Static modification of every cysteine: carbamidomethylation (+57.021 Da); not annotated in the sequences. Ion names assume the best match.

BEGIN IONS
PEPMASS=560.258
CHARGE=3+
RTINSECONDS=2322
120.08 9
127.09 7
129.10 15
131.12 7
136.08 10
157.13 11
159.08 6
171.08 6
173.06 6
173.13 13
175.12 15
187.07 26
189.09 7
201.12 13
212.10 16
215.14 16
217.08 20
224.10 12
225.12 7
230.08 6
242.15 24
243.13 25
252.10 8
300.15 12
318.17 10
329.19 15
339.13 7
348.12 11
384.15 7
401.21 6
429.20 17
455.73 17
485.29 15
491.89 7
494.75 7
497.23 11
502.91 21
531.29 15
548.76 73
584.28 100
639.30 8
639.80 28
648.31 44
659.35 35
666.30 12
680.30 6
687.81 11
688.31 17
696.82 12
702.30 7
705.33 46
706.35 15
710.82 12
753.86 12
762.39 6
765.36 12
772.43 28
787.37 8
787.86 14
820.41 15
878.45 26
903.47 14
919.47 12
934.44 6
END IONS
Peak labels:
175.12	y1 +R
329.19	y3 +PG
485.29	y4 +R
455.73	y7++ +YFD
548.76	y9++ +GE
584.28	y10++ +A
648.31	y11++ +Q
705.33	y12++ +N
753.86	y13++ +P
502.91	y13+++
173.06	b2 +DG
384.15	b4 +PN
639.30	y11-H2O++
639.80	y11-NH3++
696.82	y12-NH3++
252.10	b3-H2O
159.08	internal GE-CO
187.07	internal GE
212.10	internal PN
120.08	F immonium
136.08	Y immonium
Peptide: DGPNQAGEYFDRPGR (confidence 0.99)
Mods: none
Molecular formula: C71H103N23O25
Theoretical neutral mass: 1677.7495 Da
Share of listed intensity explained: 47%
Backbone bonds with an ion: 9 of 14
Residues whose order the peaks leave open: D1-G2, G7-E8, Y9-D11, P13-G14

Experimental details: The sample was obtained from Methylocystis hydrogenophila. Sample details: strain: SC2; material: cells. Proteolysis was carried out with trypsin. MS/MS acquired on Q Exactive.